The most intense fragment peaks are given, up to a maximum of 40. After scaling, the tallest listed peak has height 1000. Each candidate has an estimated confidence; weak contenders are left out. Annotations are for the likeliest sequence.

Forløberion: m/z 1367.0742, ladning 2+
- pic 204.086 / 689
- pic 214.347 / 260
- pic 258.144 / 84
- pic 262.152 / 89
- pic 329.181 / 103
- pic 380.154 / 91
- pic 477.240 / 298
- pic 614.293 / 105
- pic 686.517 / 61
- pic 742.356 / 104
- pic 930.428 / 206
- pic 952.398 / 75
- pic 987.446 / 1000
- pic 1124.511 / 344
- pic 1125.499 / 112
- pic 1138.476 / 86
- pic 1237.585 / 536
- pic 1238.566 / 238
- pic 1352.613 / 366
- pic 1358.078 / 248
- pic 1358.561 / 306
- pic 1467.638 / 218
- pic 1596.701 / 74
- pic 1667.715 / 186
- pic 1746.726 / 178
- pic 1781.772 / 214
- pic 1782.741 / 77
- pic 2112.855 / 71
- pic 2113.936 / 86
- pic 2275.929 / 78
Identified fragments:
y2+ 262.152
y4+ 477.240
y5+ 614.293
y6+ 742.356
y8+ 930.428
y9+ 987.446
y10+ 1124.511
y11+ 1237.585
y12+ 1352.613
y13+ 1467.638
y14+ 1596.701
y15+ 1667.715
y16+ 1781.772
y19+ 2112.855
y20+ 2275.929
y20++ 1138.476
b3+ 258.144
b4+ 329.181
b9+ 952.398
b16+ 1746.726
parent-H2O++ 1358.078
parent-NH3++ 1358.561
Rank 1: SGIAEYSEDNAEDDLHGGMQHSQSR - very strong
Modifications: none | Elemental formula: C109H165N35O46S | Theoretical neutral mass: 2732.1369 Da | Error: -1.1 ppm | Bond coverage: 17 of 24 | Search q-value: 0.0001

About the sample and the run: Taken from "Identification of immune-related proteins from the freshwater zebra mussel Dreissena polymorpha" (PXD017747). The sample derives from Dreissena polymorpha. Protein digestion was performed with trypsin. Instrument: Q Exactive HF.